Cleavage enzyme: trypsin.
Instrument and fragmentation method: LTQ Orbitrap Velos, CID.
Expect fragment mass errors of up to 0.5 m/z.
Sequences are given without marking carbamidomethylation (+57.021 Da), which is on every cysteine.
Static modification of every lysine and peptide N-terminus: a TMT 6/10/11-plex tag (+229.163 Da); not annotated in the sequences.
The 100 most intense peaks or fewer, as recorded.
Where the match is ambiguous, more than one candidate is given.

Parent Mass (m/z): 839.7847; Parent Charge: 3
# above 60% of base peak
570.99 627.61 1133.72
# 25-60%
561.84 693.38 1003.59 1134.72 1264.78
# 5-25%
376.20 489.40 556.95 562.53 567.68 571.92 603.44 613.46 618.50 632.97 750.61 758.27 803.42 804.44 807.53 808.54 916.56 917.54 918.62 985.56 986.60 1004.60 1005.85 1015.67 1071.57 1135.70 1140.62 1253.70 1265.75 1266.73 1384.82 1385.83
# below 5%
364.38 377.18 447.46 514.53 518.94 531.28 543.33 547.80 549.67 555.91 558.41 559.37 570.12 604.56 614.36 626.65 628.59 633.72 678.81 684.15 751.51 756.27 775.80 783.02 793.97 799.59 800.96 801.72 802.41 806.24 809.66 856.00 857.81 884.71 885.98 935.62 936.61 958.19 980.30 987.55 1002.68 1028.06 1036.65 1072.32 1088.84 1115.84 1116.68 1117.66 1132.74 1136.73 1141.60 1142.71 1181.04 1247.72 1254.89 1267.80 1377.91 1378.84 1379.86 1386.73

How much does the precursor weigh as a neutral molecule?
With 1.00728 as the proton mass, (m/z − 1.00728) × 3 = 2516.332 Da.

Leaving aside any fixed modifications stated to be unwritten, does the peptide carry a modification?
Nope.

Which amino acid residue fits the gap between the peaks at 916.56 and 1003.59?
Here the gap is 87.03, a match for serine (S) with its residue mass of 87.03.

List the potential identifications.
  LSEEDISHIMPTQGFNIK	99%

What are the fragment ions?
376.20 [y1+ or y4++]; 489.40 [y2+]; 559.37 [b3+]; 567.68 [y8++]; 570.99 [b8++]; 603.44 [y3+]; 604.56 [y3+ iso1]; 627.61 [b9++]; 632.97 [y9++]; 750.61 [y4+]; 751.51 [y4+ iso1]; 803.42 [b5+]; 804.44 [b5+ iso1]; 807.53 [y5+]; 808.54 [y5+ iso1]; 856.00 [b13++]; 916.56 [b6+]; 917.54 [b6+ iso1]; 935.62 [y6+]; 936.61 [y6+ iso1]; 958.19 [b15++]; 985.56 [b7-H2O+]; 986.60 [b7-H2O+ iso1]; 1003.59 [b7+]; 1004.60 [b7+ iso1]; 1036.65 [y7+]; 1071.57 [b17++]; 1116.68 [y8-NH3+]; 1117.66 [y8-NH3+ iso1]; 1133.72 [y8+]; 1134.72 [y8+ iso1]; 1140.62 [b8+]; 1141.60 [b8+ iso1]; 1253.70 [b9+]; 1254.89 [b9+ iso1]; 1264.78 [y9+]; 1265.75 [y9+ iso1]; 1377.91 [y10+]; 1378.84 [y10+ iso1]; 1384.82 [b10+]; 1385.83 [b10+ iso1]

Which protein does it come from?
ADP-ribosylation factor-like protein 3 (PCAL00307_LOCUS10885, A0A7S3ZVL2), residues 324 to 341 (other genes whose proteins hold it: 2).

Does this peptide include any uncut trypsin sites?
The peptide contains none.

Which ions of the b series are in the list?
b3, b5, b6, b7, b8, b9, b10, b13, b15 and b17.

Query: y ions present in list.
y2, y3, y4, y5, y6, y7, y8, y9 and y10.